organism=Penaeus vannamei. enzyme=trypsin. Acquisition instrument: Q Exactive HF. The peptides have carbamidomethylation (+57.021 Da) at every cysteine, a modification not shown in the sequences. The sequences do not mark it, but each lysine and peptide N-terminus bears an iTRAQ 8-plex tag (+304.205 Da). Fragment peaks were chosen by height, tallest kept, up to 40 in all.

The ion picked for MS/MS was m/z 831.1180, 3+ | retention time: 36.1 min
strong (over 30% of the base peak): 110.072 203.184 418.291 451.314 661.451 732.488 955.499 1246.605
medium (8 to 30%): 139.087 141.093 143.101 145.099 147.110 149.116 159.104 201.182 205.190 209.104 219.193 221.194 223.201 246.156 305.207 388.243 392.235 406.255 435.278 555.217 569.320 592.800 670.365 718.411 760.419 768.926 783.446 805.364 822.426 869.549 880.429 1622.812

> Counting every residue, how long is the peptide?
The peptide has 17 residues.

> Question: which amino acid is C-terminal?
The residue is lysine (K).

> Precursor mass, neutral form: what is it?
2490.332 Da, found by subtracting 1.00728 from the m/z and multiplying the difference by 3.

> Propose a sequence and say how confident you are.
TYTLGDPNNNDLHAPIK (very strong, 99%)

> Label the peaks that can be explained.
110.072 → immonium H
209.104 → internal HA
406.255 → b1
435.278 → y5++
451.314 → y1
569.320 → b2
661.451 → y3
670.365 → b3
732.488 → y4
760.419 → y11-NH3++
768.926 → y11++
783.446 → b4
869.549 → y5
880.429 → b13++
955.499 → b6
1622.812 → b12

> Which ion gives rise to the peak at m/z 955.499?
The ion b6 gives the peak at m/z 955.499; it corresponds to the first 6 residues (TYTLGD), charge 1+.

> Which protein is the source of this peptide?
Chitinase 1 (C7M84_004890, A0A3R7MAG0), residues 297 to 313; it is shared, with other genes numbering 2.

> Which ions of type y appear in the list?
y1, y3, y4, y5 and y11.

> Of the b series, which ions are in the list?
b1, b2, b3, b4, b6, b12 and b13.